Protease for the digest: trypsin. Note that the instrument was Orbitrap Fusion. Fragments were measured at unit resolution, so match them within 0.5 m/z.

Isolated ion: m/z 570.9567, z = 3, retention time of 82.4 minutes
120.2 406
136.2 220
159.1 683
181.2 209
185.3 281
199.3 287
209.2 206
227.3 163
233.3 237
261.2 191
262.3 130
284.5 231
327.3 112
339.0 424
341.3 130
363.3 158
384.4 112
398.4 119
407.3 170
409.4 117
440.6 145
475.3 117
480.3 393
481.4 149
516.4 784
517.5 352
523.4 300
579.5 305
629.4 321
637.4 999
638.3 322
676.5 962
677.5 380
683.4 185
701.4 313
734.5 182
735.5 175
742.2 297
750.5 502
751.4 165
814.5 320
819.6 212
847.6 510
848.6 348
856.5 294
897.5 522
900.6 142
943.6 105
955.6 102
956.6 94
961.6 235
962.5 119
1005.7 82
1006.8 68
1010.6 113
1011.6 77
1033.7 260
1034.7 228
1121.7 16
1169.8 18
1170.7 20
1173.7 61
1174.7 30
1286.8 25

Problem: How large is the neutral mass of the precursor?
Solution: The neutral mass is 1709.848 Da, from (m/z − 1.00728) × 3.

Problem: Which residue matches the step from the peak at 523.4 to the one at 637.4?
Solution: Observed 114.0, residue mass 114.0, matched to asparagine (N).

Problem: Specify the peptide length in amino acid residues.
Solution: Length: 14 residues.

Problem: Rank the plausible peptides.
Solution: EPPTLYIFINC(cam)STR - confident

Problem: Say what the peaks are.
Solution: imm F = 120.2, imm Y = 136.2, b2-H2O = 209.2, b2 = 227.3, y3 = 363.3, b4-H2O = 407.3, y4 = 523.4, y5 = 637.4, y5 M+1 = 638.3, b6-H2O = 683.4, b6 = 701.4, y6 = 750.5, y6 M+1 = 751.4, b7 = 814.5, y7 = 897.5, b8-H2O = 943.6, b8 = 961.6, b8 M+1 = 962.5, y8 = 1010.6, y8 M+1 = 1011.6, b10-H2O = 1170.7, y9 = 1173.7, y9 M+1 = 1174.7, y10 = 1286.8

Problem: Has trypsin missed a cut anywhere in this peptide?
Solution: None were missed.

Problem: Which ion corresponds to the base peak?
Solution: At m/z 637.4 the ion is y5, which denotes the last 5 residues (NCSTR), charge 1+.

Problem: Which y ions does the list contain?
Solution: y3, y4, y5, y6, y7, y8, y9 and y10.

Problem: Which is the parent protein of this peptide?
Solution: Protein LPA3 (LPA3, Q8H0W0), residues 188 to 201; number of other genes with the same peptide: 1.